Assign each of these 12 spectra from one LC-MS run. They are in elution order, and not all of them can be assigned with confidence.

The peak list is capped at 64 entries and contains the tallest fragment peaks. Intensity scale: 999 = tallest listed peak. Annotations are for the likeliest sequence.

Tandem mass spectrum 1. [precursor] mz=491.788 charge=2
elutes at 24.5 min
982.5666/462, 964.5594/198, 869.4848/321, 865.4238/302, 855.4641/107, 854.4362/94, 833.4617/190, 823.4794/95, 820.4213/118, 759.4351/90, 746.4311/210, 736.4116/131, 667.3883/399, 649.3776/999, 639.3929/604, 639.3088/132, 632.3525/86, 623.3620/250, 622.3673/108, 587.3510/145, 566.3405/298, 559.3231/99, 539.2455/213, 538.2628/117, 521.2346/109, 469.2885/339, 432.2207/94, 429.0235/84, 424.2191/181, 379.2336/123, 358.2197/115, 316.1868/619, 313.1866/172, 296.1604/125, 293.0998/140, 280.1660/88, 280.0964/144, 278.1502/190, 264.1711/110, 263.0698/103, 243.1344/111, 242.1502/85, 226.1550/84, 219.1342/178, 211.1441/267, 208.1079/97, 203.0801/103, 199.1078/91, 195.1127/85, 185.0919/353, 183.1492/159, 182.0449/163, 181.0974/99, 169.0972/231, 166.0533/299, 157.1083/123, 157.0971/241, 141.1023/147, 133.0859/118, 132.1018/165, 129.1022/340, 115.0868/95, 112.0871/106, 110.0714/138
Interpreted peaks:
y1 +L: 132.1018
y2 +S: 219.1342
y3 +P: 316.1868
b4: 469.2885
b5 +P: 566.3405
b6 +T: 667.3883
b6-H2O: 649.3776
b7-H2O: 746.4311
b8-H2O: 833.4617
a6: 639.3929
precursor: 982.5666
int PTP-H2O: 278.1502
int PTP: 296.1604
int PSK: 313.1866
Imm-R-NH3: 112.0871
Best candidate: RPSKPTPSL
Confidence: 0.95
Lower-ranked matches: nothing close

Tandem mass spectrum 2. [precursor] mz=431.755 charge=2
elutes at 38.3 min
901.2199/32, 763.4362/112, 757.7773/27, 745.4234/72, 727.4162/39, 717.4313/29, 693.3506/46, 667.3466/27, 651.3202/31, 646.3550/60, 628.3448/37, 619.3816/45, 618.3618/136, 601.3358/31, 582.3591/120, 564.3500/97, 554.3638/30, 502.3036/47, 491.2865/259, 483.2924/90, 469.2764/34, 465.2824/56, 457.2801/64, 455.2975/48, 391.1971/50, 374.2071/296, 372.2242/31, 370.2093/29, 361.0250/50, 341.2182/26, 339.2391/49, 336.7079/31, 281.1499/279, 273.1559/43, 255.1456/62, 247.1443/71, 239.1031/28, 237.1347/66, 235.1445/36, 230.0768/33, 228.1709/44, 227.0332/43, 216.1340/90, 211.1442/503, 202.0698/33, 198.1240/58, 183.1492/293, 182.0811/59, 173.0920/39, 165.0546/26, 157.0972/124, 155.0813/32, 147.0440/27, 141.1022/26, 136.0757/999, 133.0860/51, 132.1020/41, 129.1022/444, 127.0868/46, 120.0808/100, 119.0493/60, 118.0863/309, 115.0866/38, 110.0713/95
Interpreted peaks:
y1 +V: 118.0863
y2 +Y: 281.1499
y4 +PL: 491.2865
y5 +K: 619.3816
y7 +GS: 763.4362
b2 +VG: 157.0972
b4 +SK: 372.2242
b5 +P: 469.2764
b5(2+): 235.1445
b6 +L: 582.3591
b7 +Y: 745.4234
b6-H2O: 564.3500
b7-H2O: 727.4162
a2: 129.1022
a3: 216.1340
a6: 554.3638
a7: 717.4313
int PL-CO: 183.1492
int PL: 211.1442
int GSK-H2O: 255.1456
int GSK: 273.1559
int KPL: 339.2391
int GSKP: 370.2093
int PLY: 374.2071
int KPLY: 502.3036
Imm-Y: 136.0757
Best candidate: VGSKPLYV
Confidence: 0.95
Lower-ranked matches: nothing close

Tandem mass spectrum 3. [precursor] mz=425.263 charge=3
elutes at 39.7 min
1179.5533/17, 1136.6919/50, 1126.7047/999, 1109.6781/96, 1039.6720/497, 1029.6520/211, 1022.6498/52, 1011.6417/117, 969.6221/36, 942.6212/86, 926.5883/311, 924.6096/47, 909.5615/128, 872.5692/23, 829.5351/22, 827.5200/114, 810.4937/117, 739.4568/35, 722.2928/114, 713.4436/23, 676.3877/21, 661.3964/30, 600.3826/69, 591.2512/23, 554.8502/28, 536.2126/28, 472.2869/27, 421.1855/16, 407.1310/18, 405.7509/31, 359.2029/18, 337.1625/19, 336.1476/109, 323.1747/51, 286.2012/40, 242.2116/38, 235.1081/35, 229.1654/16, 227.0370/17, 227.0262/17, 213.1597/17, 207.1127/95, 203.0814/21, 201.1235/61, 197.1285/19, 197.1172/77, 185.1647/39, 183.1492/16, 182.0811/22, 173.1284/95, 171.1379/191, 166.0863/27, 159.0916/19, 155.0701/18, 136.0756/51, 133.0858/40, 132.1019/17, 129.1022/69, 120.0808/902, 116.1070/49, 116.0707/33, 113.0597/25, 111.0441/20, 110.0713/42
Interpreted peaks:
y1 +P: 116.0707
y3 +SR: 359.2029
y4 +L: 472.2869
y5 +K: 600.3826
y7 +AR: 827.5200
y8 +V: 926.5883
y9 +L: 1039.6720
y10 +S: 1126.7047
b2 +FS: 235.1081
y6-NH3: 739.4568
y7-NH3: 810.4937
y7-NH3(2+): 405.7509
y8-NH3: 909.5615
y9-NH3: 1022.6498
y10-NH3: 1109.6781
y10-H2O(2+): 554.8502
a2: 207.1127
int SL-CO: 173.1284
int LV-CO: 185.1647
int SL: 201.1235
int LV: 213.1597
Imm-F: 120.0808
Best candidate: FSLVARKLSRP
Confidence: 0.98
Lower-ranked matches: nothing close

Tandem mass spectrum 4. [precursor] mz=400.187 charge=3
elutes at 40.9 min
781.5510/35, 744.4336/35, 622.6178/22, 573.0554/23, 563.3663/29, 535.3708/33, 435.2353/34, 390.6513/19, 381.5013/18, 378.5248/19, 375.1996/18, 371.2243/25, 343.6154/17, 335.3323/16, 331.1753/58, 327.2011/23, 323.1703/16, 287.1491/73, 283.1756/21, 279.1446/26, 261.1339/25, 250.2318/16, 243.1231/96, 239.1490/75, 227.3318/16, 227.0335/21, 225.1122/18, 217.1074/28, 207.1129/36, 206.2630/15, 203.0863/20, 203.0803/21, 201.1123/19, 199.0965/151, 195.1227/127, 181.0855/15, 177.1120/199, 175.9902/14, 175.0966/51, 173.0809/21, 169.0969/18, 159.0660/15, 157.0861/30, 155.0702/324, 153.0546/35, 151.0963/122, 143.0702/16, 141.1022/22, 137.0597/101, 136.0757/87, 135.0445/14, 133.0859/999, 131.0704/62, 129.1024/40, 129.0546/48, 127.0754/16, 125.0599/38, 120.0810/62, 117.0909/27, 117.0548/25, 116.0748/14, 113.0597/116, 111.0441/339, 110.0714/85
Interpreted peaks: nothing assigned
Best candidate: unknown

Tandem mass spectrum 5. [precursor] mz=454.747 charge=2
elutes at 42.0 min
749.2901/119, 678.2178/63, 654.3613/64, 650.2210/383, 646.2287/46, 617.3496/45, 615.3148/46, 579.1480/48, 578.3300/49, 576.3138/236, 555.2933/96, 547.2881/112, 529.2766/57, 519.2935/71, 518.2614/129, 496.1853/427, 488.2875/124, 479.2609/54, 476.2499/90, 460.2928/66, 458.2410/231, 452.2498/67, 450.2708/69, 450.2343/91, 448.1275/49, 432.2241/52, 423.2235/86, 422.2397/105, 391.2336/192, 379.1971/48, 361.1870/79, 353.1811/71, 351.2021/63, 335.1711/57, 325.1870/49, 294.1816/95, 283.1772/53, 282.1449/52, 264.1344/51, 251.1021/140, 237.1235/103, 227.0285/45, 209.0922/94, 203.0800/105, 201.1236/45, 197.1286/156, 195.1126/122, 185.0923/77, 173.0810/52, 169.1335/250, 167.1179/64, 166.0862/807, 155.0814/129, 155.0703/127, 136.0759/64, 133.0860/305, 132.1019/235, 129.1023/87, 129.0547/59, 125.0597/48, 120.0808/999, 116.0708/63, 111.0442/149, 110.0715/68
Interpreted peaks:
y1 +F: 166.0862
y2 +A: 237.1235
y5 +PPS: 518.2614
y6 +P: 615.3148
b2 +VP: 197.1286
b3 +P: 294.1816
b4 +P: 391.2336
b5 +P: 488.2875
b7-H2O: 654.3613
a2: 169.1335
a5: 460.2928
int PPS-H2O: 264.1344
int PPS: 282.1449
int PPSA: 353.1811
int PPPS: 379.1971
int PPPSA: 450.2343
int PPPPS: 476.2499
int PPPPSA: 547.2881
Imm-F: 120.0808
Best candidate: VPPPPPSAF
Confidence: 0.90
Lower-ranked matches: nothing close

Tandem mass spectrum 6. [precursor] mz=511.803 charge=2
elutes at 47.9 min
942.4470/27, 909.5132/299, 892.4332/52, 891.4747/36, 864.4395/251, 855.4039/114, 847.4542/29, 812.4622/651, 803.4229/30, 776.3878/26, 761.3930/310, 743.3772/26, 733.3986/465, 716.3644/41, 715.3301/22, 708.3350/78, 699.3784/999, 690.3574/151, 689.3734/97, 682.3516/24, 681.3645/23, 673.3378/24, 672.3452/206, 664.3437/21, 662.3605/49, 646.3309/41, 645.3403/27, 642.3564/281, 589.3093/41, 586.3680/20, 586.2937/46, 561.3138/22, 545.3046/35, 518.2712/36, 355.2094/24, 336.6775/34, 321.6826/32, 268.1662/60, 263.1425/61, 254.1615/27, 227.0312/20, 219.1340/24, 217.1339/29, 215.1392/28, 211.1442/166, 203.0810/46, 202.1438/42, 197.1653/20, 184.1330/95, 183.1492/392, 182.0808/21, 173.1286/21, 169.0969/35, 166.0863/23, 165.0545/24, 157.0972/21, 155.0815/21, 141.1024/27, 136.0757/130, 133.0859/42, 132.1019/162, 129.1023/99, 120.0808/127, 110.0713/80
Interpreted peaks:
y1 +L: 132.1019
y5: 545.3046
y6 +P: 642.3564
y6(2+): 321.6826
y7 +G: 699.3784
y8 +L: 812.4622
y9 +P: 909.5132
b2 +LP: 211.1442
y7-H2O: 681.3645
y7-NH3: 682.3516
a2: 183.1492
int GP: 155.0815
int PLG: 268.1662
Best candidate: LPLGPGREAL
Confidence: 0.98
Lower-ranked matches: nothing close
Likely also present: RPTYATAML, 2+, precursor 512.27. Ions: b2 254.1615, y2 263.1425, b3 355.2094, b4 518.2712, b5 589.3093, b6 690.3574, b7 761.3930, b8 892.4332

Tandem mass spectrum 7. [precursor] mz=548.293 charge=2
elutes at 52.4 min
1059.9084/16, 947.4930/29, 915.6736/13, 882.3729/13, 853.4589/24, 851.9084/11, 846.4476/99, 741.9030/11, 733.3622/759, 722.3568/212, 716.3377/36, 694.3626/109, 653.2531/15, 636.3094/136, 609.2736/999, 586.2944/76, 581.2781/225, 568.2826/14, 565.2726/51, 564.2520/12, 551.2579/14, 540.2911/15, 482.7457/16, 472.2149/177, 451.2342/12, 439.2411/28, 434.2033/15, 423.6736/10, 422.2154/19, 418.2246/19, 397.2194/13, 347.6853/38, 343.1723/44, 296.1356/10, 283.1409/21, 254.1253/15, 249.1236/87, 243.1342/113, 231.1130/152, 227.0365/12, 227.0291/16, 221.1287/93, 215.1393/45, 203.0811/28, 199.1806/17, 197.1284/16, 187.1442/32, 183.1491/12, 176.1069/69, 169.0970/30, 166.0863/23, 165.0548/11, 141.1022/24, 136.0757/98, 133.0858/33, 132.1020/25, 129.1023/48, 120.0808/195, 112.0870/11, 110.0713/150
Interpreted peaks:
y1 +L: 132.1020
b3 +RAD: 343.1723
b4 +E: 472.2149
b5 +H: 609.2736
b6 +I: 722.3568
b7(2+) +L: 418.2246
b8(2+) +E: 482.7457
y2-H2O: 243.1342
b5-H2O(2+): 296.1356
a5: 581.2781
a6: 694.3626
Imm-H: 110.0713
Imm-R-NH3: 112.0870
Best candidate: RADEHILEL
Confidence: 0.90
Lower-ranked matches: nothing close

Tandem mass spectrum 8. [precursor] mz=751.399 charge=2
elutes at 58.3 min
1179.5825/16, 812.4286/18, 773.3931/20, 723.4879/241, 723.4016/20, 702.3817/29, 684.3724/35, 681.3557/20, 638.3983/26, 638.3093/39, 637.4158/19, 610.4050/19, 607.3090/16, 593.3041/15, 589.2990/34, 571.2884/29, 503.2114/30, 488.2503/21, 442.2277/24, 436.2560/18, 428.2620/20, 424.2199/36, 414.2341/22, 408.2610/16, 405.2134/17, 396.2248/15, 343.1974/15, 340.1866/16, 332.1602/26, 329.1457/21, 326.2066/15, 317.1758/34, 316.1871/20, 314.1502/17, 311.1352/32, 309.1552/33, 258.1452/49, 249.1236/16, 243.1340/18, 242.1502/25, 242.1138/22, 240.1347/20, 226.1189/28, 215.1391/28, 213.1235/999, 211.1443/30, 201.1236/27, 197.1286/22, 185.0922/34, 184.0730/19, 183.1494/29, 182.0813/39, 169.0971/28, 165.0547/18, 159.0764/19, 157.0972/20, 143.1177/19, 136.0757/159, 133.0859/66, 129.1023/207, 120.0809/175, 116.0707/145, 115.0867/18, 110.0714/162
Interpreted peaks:
y1 +P: 116.0707
y2 +P: 213.1235
y3 +I: 326.2066
b2 +TG: 159.0764
b3 +V: 258.1452
b4 +F: 405.2134
b6 +TT: 607.3090
b3-H2O: 240.1347
b5-H2O: 488.2503
b6-H2O: 589.2990
b7-H2O: 702.3817
int GV-CO: 129.1023
int GV: 157.0972
int IP-CO: 183.1494
int TL-H2O: 197.1286
int SI: 201.1236
int IP: 211.1443
int TL: 215.1391
int QP: 226.1189
int PGS: 242.1138
int LQ: 242.1502
int FT: 249.1236
int TTL: 316.1871
int PGSS: 329.1457
int TLQ: 343.1974
int LQPG: 396.2248
int PGSSI: 442.2277
Imm-F: 120.0809
Best candidate: TGVFTTLQPGSSIPP
Confidence: 0.98
Lower-ranked matches: nothing close

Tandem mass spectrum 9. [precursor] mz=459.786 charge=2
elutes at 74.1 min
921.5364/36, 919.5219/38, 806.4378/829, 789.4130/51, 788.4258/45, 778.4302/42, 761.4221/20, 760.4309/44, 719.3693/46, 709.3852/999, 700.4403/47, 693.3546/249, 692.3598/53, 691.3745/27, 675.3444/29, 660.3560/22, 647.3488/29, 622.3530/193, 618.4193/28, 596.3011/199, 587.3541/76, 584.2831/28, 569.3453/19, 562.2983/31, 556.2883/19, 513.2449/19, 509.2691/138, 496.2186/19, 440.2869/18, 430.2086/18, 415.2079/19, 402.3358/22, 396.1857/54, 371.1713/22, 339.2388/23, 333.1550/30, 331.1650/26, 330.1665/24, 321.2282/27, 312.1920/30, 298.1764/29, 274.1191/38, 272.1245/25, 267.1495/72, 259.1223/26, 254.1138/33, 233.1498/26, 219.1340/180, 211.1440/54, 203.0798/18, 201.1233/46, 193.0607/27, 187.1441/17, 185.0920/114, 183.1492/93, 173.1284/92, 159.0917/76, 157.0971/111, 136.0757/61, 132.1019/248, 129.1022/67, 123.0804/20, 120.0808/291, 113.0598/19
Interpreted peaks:
y1 +L: 132.1019
y2 +S: 219.1340
b3 +KPI: 339.2388
b4 +T: 440.2869
b5 +F: 587.3541
b6 +L: 700.4403
y2-H2O: 201.1233
b3-H2O: 321.2282
b5-H2O: 569.3453
Imm-F: 120.0808
Best candidate: KPITFLSL
Confidence: 0.95
Lower-ranked matches: nothing close

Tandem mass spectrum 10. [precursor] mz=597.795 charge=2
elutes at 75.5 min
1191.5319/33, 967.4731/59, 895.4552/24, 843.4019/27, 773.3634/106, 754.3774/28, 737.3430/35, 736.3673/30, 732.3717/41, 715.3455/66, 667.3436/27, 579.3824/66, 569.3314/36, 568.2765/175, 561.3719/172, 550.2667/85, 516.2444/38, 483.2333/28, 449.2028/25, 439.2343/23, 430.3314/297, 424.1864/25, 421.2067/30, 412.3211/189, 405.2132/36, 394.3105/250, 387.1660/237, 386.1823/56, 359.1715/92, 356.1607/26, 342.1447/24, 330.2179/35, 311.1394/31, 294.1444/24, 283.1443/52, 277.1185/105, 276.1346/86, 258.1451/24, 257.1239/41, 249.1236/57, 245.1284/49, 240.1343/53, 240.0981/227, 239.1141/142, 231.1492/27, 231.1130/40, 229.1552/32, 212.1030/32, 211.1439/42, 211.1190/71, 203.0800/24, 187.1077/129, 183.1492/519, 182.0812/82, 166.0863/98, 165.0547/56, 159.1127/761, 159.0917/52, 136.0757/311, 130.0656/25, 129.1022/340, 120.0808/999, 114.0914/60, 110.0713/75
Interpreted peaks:
y1 +F: 166.0863
y2 +Q: 294.1444
y5 +KYF: 732.3717
b2 +SV: 187.1077
b6: 754.3774
y2-H2O: 276.1346
y2-NH3: 277.1185
y3-NH3: 424.1864
y5-NH3: 715.3455
y6-H2O: 843.4019
b6-H2O: 736.3673
a2: 159.1127
int FEK: 405.2132
int EKY: 421.2067
int KYF: 439.2343
int FEKY: 568.2765
Imm-F: 120.0808
Imm-Y: 136.0757
Best candidate: SVFEKYFQF
Confidence: 0.90
Lower-ranked matches: nothing close

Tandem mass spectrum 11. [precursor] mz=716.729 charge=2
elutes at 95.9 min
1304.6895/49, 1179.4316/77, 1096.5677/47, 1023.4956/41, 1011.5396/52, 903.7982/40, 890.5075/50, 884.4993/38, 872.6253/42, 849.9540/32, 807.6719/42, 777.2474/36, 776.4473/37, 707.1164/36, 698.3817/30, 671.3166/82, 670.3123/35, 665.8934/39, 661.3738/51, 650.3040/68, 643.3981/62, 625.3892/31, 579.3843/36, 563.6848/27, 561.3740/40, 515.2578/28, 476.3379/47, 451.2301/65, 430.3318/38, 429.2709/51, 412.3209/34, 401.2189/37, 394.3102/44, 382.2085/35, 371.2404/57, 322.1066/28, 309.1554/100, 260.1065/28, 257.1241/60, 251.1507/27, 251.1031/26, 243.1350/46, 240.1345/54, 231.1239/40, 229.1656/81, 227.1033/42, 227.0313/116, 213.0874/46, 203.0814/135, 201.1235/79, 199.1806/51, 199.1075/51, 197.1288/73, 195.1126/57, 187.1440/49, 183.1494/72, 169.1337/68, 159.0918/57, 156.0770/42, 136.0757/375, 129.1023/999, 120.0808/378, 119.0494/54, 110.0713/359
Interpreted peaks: nothing assigned
Best candidate: no peptide assigned

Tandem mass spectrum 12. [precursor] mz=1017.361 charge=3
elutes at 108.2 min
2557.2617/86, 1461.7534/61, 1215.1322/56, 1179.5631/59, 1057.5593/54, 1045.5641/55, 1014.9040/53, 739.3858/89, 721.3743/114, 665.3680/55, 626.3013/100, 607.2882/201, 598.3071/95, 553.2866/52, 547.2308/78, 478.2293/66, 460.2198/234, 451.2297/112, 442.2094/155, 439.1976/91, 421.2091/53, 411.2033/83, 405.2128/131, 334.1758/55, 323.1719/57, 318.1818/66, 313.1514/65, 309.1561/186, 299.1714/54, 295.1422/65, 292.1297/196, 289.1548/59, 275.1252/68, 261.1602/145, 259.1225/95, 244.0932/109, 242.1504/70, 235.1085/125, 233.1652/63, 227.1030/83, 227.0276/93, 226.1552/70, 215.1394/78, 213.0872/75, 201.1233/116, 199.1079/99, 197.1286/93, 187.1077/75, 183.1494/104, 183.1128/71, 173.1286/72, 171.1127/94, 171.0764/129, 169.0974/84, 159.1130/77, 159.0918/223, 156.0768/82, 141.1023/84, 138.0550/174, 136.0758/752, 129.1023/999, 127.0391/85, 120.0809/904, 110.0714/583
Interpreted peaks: nothing assigned
Best candidate: unidentified

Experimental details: The sample comes from Homo sapiens. Sample details: material: lung tumor tissue; clinical group: non-small cell lung carcinoma; extract: MHC class I immunoprecipitation (W6/32), eluted peptides. The workflow contained no protease digestion step. Instrument used: orbitrap.